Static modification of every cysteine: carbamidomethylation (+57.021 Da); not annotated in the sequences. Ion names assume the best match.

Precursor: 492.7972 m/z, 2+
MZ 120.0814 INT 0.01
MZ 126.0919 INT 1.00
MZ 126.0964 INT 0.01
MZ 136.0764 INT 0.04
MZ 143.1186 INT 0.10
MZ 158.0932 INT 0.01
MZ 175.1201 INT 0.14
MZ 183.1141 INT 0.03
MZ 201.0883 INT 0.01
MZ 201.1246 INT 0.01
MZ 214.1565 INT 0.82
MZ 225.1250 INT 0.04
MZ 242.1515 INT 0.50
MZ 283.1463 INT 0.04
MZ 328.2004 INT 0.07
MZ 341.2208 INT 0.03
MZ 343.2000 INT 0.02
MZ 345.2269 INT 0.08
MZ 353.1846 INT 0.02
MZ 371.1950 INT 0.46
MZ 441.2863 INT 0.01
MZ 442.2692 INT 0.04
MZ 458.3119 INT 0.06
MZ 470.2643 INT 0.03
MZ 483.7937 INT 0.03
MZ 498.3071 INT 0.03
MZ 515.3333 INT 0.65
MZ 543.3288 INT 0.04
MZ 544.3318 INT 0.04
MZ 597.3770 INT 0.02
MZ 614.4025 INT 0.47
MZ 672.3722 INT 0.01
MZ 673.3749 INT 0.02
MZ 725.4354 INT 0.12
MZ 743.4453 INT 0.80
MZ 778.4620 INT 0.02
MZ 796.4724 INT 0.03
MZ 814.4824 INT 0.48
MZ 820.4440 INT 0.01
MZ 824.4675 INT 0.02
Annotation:
| m/z | ion |
|---|---|
| 175.1201 | y1 +R |
| 345.2269 | y2 +K[Acetyl] |
| 458.3119 | y3 +L |
| 515.3333 | y4 +G |
| 614.4025 | y5 +V |
| 743.4453 | y6 +E |
| 814.4824 | y7 +A |
| 242.1515 | b2 +K[Acetyl]A |
| 371.1950 | b3 +E |
| 470.2643 | b4 +V |
| 158.0932 | y1-NH3 |
| 328.2004 | y2-NH3 |
| 441.2863 | y3-NH3 |
| 498.3071 | y4-NH3 |
| 597.3770 | y5-NH3 |
| 725.4354 | y6-H2O |
| 796.4724 | y7-H2O |
| 225.1250 | b2-NH3 |
| 353.1846 | b3-H2O |
| 143.1186 | a1 |
| 214.1565 | a2 |
| 343.2000 | a3 |
| 442.2692 | a4 |
| 483.7937 | precursor-H2O^2 |
| 201.0883 | int AE |
| 341.2208 | int GLK[Acetyl] |
| 126.0919 | K(ac)-NH3 immonium |
Proposed sequence: K[Acetyl]AEVGLK[Acetyl]R, probability 90%
Modified residues: acetylation on K1 and acetylation on K7
Formula: C43H77N13O13
Calculated monoisotopic mass: 983.5764 Da
Error: +3.5 ppm
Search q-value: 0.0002
Neutral mass: 983.580 Da
Order not fixed by the main ion series: none

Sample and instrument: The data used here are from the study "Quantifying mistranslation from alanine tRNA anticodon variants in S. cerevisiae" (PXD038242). Organism: Saccharomyces cerevisiae. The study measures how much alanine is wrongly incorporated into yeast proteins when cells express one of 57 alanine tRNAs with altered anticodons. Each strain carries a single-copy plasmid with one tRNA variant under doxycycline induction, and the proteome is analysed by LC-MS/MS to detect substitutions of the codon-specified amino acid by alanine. Sample details: material: cells; medium: medium lacking leucine and uracil. Proteolytic enzyme: trypsin. The mass spectrometer used was Orbitrap Eclipse, with HCD as the fragmentation method.